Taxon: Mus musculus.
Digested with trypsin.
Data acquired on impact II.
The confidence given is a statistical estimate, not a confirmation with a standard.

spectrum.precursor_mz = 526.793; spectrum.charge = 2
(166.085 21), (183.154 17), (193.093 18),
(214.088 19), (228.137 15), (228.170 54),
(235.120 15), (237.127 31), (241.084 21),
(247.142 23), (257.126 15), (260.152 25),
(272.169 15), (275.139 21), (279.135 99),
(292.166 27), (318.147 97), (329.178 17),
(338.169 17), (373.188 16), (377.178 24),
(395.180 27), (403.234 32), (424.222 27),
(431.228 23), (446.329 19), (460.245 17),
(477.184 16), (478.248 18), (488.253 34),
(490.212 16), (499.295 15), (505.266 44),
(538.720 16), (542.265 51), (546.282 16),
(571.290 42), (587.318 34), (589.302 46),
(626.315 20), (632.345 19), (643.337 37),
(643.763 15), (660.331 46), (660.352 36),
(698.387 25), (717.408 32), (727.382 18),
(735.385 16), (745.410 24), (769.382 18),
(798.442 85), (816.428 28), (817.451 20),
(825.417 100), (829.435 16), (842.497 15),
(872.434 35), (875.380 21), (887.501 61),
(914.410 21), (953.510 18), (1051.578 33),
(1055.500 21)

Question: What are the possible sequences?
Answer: VKPGYLGTAF, probability 0.98

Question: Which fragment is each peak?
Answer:
166.09 y(1)
228.17 b(2)
237.13 y(2)
318.15 internal PGY
338.17 y(3)
377.18 y(4)-H2O
431.23 internal PGYL
488.25 internal PGYLG
589.30 internal PGYLGT
698.39 b(7)-NH3
798.44 b(8)-H2O
825.42 y(8)
887.50 b(9)
953.51 y(9)

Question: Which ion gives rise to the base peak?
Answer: m/z 825.417 is y(8): the last 8 residues (PGYLGTAF), charge 1+.

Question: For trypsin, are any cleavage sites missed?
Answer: Missed sites: 0.

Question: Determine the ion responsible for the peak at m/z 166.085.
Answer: m/z 166.085 is y(1): the last residue (F), charge 1+.

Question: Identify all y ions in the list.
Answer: y1, y2, y3, y8 and y9.